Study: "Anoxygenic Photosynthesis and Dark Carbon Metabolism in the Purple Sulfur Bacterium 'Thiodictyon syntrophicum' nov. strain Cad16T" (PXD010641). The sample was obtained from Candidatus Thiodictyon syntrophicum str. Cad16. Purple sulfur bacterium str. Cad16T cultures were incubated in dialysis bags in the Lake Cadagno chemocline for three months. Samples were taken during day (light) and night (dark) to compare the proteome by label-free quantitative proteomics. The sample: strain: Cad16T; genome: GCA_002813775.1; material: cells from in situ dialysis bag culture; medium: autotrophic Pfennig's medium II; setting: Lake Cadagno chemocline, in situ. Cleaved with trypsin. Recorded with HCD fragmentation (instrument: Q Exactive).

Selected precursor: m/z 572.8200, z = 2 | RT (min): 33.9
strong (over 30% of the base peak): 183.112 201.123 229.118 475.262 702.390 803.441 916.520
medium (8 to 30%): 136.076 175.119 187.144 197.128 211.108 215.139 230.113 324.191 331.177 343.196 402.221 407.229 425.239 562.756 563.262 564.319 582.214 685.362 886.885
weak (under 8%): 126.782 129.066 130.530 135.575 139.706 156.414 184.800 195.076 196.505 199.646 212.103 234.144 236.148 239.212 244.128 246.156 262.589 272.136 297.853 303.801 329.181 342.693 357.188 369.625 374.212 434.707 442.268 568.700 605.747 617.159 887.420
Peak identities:
| m/z | ion |
|---|---|
| 175.119 | y(1) +R |
| 246.156 | y(2) +A |
| 374.212 | y(3) +Q |
| 475.262 | y(4) +T |
| 702.390 | y(6) +QV |
| 803.441 | y(7) +T |
| 402.221 | y(7)++ |
| 916.520 | y(8) +L |
| 229.118 | b(2) +EV |
| 357.188 | y(3)-NH3 |
| 685.362 | y(6)-NH3 |
| 342.693 | y(6)-H2O++ |
| 211.108 | b(2)-H2O |
| 324.191 | b(3)-H2O |
| 425.239 | b(4)-H2O |
| 201.123 | a(2) |
| 187.144 | internal LT-CO |
| 197.128 | internal LT-H2O |
| 212.103 | internal TQ-H2O |
| 215.139 | internal LT |
| 230.113 | internal TQ |
| 329.181 | internal TQV |
| 343.196 | internal LTQ |
| 442.268 | internal VLTQ |
What it could be: {"EVLTQVTQAR": "99%"}
Formula: C48H85N15O17
Share of listed intensity explained: 72%
Bond coverage: 7 of 9
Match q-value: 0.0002
Protein: LemA family protein (THSYN_29565, A0A2K8UHT9)
Observed mass: 1143.625 Da
Order taken from the database: E1-V2, Q5-V6